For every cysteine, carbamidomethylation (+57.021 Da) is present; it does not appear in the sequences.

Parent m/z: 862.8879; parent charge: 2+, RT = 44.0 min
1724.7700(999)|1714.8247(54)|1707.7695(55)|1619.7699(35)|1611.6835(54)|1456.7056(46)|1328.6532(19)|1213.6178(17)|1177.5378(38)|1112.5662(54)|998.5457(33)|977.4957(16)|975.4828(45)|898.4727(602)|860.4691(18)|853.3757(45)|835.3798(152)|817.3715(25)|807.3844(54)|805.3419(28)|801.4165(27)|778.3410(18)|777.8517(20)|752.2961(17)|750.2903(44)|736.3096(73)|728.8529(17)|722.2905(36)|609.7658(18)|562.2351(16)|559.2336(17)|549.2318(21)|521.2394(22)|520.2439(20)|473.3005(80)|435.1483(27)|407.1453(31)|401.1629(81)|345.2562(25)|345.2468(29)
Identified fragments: y3 +VVK 345.2468; y4 +Q 473.3005; y7 +CNI 860.4691; y8 +D 975.4828; y10 +SN(deam) 1177.5378; y14 1611.6835; b4 401.1629; b7 +FSN(deam) 750.2903; a7 722.2905; p 1724.7700
Candidate sequences:
1. IGDDFSN(deam)DCNIQVVK | very likely
PTMs: deamidation on N7 | Chemical formula: C72H113N19O28S | Calculated mass: 1723.7723 Da | Error: -6.4 ppm | Matched intensity: 47% | Observed mass: 1723.761 Da | Residues the ladder does not order: G2-D4, S6-N7, C9-I11, V13-K15

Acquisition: Digestion: trypsin.